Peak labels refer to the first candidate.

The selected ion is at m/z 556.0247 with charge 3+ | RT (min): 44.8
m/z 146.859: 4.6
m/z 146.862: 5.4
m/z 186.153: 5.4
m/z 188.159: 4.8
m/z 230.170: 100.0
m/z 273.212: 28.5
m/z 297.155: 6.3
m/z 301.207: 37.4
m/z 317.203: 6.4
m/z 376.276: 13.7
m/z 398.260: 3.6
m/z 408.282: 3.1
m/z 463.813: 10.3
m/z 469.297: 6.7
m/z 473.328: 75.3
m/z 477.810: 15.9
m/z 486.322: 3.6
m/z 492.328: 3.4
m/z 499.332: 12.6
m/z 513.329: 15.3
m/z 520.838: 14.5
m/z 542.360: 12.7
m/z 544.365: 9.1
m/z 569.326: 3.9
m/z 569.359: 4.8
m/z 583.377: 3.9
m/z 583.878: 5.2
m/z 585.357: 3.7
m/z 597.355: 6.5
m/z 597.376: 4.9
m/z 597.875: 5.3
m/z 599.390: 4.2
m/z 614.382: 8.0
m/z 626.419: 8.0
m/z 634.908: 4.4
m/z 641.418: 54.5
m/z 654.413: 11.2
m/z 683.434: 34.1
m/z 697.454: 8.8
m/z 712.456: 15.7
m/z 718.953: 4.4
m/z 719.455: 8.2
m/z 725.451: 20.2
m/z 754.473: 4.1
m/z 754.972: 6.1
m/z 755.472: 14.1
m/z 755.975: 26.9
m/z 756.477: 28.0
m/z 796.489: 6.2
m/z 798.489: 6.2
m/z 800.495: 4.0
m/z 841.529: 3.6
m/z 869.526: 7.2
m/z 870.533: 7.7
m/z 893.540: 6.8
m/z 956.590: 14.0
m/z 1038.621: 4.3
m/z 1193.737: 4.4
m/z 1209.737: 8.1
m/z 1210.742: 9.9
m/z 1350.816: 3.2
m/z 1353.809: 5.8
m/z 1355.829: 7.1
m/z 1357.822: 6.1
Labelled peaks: y1 = 376.276 | y2 = 473.328 | y3 = 544.365 | y4 = 641.418 | y5 = 712.456 | y7++ = 599.390 | y8++ = 634.908 | y9++ = 683.434 | b1 = 301.207 | b2 = 398.260 | b3 = 469.297 | b4 = 597.355 | b5++ = 477.810 | b6++ = 513.329 | b8 = 1193.737 | b8++ = 597.376 | a1 = 273.212 | a4 = 569.359 | internal PAQ = 297.155 | internal QK(+229.16) = 486.322 | internal PAQK(+229.16) = 654.413 | internal PAQK(+229.16)A = 725.451 | intact tag = 230.170 | b8++ M+1 = 597.875
Top candidate: (+229.16)-APAQK(+229.16)APAPK(+229.16) (almost certain)
Elemental formula: C68[13C]12H135N16[15N]3O18
Error: -1.4 ppm
Matched intensity: 61%
Protein match: Large ribosomal subunit protein eL14 (RPL14, P50914)
Position in protein: 200-209
Organism: Homo sapiens
Observed mass: 1665.052 Da

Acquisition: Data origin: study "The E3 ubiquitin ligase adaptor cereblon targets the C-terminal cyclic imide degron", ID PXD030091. The study's record names Homo sapiens and Bos taurus. The study maps C-terminal cyclic imide post-translational modifications in proteins and tests whether the E3 ligase adaptor cereblon recognises them as degrons. Proteomes of tissues (red blood cells, bovine lens) and human cell lines were profiled by TMT-labelled quantitative proteomics to see how cereblon regulates these modifications globally. The digesting enzyme was trypsin. Note that the data were acquired on Orbitrap Fusion Lumos with HCD fragmentation.